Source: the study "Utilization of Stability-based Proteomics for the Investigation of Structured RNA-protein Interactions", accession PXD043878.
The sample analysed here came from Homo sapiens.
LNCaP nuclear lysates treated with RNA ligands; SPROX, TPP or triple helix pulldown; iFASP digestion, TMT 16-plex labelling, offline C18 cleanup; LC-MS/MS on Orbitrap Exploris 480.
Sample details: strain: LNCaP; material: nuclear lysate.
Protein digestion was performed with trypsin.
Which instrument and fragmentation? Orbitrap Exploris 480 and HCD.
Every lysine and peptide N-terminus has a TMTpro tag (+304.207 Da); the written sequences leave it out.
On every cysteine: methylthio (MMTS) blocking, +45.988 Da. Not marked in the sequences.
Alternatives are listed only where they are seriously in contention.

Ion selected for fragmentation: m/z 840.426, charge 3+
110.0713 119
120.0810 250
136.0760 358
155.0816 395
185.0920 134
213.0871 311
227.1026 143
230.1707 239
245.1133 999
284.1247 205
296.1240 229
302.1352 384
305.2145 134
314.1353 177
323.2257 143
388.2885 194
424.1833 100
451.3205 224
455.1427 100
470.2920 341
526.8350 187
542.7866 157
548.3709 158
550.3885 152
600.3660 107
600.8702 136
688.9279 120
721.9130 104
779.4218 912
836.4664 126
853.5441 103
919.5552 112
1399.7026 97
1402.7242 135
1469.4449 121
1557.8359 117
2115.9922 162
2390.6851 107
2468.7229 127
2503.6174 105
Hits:
#1 KSDLFQDDLYPDTAGPE, 90%
Chemical formula: C100[13C]14H173N21[15N]4O38 | Calculated mass: 2518.2724 Da | Intensity explained: 66% | Bonds covered: 7 of 16 | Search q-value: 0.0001 | Neutral mass: 2518.256 Da | Cleavage: one end was not made by the enzyme | Residues whose order the peaks leave open: K1-D3, Q6-D7, L9-A14, P16-E17
Peak identities: 245.11: y_2, 779.42: b_8++, 155.08: GP internal, 302.14: y_3, 136.08: immonium Y, 470.29: b_3++, 213.09: PD internal, 120.08: immonium F, 296.12: PDT-H2O internal, 284.12: y_3-H2O, 526.84: b_4++, 314.14: PDT internal, 227.10: y_2-H2O, 600.87: b_5++ M+1, 185.09: PD-CO internal, 305.21: tag ion, 1557.84: b_8, 600.37: b_5++, 721.91: b_7++